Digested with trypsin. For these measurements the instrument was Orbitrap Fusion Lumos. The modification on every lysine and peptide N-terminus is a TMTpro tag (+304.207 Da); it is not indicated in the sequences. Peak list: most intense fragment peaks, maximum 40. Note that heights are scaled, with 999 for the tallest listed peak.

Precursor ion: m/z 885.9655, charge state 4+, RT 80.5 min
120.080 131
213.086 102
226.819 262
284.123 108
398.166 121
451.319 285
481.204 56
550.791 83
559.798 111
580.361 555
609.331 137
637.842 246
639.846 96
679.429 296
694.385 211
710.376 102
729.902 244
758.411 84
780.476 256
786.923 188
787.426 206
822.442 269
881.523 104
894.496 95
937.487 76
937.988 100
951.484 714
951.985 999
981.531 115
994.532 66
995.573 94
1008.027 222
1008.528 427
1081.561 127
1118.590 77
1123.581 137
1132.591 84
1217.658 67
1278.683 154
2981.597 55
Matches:
1. NSGFIASHVGLAGGAEEIFTPEGNTTVEK [0.55]
2. NSGFIASHVGLAGGAEEIFTPDANTTVEK [0.30]
Neutral mass: 3539.833 Da
Assigned peaks, assuming the first: immonium F = 120.080; internal PEG = 284.123; internal PEGN = 398.166; y1 = 451.319; b8-H2O²⁺ = 550.791; b8²⁺ = 559.798; y2 = 580.361; b9²⁺ = 609.331; b10²⁺ = 637.842; y9²⁺ = 639.846; y3 = 679.429; b11²⁺ = 694.385; b4 = 710.376; b12²⁺ = 729.902; b13²⁺ = 758.411; y4 = 780.476; b14²⁺ = 786.923; b14²⁺+i = 787.426; b15²⁺ = 822.442; y5 = 881.523; b6 = 894.496; b17²⁺ = 951.484; b17²⁺+i = 951.985; b7 = 981.531; y6 = 995.573; b18²⁺ = 1008.027; b18²⁺+i = 1008.528; b19²⁺ = 1081.561; b8 = 1118.590; b20-NH3²⁺ = 1123.581; b9 = 1217.658; y9 = 1278.683